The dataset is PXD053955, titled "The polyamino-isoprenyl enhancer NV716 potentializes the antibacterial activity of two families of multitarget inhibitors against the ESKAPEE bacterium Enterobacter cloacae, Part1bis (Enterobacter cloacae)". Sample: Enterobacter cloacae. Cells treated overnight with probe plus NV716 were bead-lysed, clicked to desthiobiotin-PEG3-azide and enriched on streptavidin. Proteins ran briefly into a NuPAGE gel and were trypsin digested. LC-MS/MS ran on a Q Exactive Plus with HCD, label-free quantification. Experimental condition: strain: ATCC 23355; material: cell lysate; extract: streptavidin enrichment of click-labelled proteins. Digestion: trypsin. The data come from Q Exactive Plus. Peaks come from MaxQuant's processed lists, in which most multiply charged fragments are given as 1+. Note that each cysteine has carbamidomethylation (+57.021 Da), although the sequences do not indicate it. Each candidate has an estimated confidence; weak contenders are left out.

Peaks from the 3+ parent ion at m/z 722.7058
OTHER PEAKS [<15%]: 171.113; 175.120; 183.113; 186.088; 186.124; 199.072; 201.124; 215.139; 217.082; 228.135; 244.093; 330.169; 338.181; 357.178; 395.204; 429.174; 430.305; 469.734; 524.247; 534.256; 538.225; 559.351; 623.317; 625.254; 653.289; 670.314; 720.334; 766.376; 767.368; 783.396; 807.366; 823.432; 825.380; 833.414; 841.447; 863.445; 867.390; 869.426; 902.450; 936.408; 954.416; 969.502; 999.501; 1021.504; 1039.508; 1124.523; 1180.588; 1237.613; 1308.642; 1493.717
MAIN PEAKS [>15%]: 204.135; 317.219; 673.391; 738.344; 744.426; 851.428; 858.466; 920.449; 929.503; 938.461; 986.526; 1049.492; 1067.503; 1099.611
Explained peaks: 204.135 = y2+, 317.219 = y3+, 430.305 = y4+, 559.351 = y5+, 673.391 = y6+, 744.426 = y7+, 858.466 = y8+, 929.503 = y9+, 986.526 = y10+, 1099.611 = y11+, 201.124 = b2+, 338.181 = b3+, 395.204 = b4+, 524.247 = b5+, 623.317 = b6+, 738.344 = b7+, 851.428 = b8+, 938.461 = b9+, 469.734 = b9++, 1067.503 = b10+, 534.256 = b10++, 1180.588 = b11+, 1237.613 = b12+, 1308.642 = b13+, 1493.717 = b15+, 186.124 = y2-H2O+, 841.447 = y8-NH3+, 969.502 = y10-NH3+, 183.113 = b2-H2O+, 720.334 = b7-H2O+, 833.414 = b8-H2O+, 920.449 = b9-H2O+, 1049.492 = b10-H2O+, 823.432 = a8+, 1039.508 = a10+, 171.113 = LG internal, 186.088 = AN internal, 199.072 = SE-H2O internal, 217.082 = SE internal, 244.093 = NE internal, 330.169 = LSE internal, 357.178 = NEL internal, 429.174 = NANE internal
Best candidate: ISHGEVDLSELGANANELLGK
Chance of being right: 99%
Formula: C92H152N26O34 | Theoretical neutral mass: 2165.0964 Da | Explained intensity: 87% | Backbone bonds with an ion: 18 of 20 | From protein: Glutamine--fructose-6-phosphate aminotransferase [isomerizing] (glmS, A0A330GIN1) | Residues: 272-292 | Measured neutral mass: 2165.096 Da | Residues the ladder does not order: I1-S2, G20-K21